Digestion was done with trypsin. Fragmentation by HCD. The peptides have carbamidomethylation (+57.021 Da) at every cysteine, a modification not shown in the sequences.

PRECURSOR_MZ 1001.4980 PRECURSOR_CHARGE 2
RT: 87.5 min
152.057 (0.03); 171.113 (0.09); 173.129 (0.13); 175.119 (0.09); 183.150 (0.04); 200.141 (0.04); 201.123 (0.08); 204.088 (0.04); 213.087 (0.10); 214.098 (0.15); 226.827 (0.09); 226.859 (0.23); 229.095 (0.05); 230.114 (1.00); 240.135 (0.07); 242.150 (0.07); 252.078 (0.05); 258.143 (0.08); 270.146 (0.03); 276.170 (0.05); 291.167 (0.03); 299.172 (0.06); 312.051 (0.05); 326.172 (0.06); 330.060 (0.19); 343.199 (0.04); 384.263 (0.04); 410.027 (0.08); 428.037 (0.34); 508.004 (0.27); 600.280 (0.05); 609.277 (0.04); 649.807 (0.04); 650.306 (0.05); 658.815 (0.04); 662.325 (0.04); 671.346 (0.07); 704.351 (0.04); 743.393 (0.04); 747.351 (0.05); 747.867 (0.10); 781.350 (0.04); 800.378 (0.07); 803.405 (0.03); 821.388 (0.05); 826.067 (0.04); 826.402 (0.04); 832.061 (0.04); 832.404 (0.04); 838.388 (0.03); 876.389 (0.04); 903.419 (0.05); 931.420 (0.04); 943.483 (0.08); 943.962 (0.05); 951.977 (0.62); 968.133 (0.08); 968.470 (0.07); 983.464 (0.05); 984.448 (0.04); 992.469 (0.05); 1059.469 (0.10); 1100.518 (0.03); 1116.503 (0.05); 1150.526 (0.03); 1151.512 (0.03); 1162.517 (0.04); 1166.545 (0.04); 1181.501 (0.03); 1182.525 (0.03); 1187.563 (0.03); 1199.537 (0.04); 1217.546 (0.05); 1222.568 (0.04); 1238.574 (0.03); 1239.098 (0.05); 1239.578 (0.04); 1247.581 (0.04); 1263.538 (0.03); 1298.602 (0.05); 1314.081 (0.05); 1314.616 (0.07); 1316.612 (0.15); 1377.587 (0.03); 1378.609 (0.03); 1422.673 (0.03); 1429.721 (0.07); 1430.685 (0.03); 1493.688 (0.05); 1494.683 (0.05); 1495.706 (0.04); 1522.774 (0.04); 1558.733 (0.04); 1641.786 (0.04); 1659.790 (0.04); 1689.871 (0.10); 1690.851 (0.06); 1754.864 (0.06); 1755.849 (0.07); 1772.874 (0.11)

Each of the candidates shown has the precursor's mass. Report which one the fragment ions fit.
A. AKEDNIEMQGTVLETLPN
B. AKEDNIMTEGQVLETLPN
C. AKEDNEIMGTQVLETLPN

A, peptide AKEDNIEMQGTVLETLPN. Tally of matched b and y ions: 16 for A, 13 for B and 13 for C.

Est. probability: 99%
Peak labels:
y2 230.114
b12 1316.612
b16 1772.874
b9 1059.469
y2-NH3 213.087
internal GTV 258.143
internal GTV-H2O 240.135
b16-NH3 1755.849
b6 671.346
b7 800.378
b13 1429.721
y12-NH3 1314.616
y3-NH3 326.172
b16-H2O 1754.864
b11 1217.546
b12-H2O 1298.602
b15-H2O^2 821.388
b11-H2O^2 600.280
b12-NH3^2 650.306
b10 1116.503
a8 903.419
b15-H2O 1641.786
b15 1659.790
b12-H2O^2 649.807
b2 200.141
b8 931.420
b12^2 658.815
b14 1558.733
b11^2 609.277
y3 343.199
b11-H2O 1199.537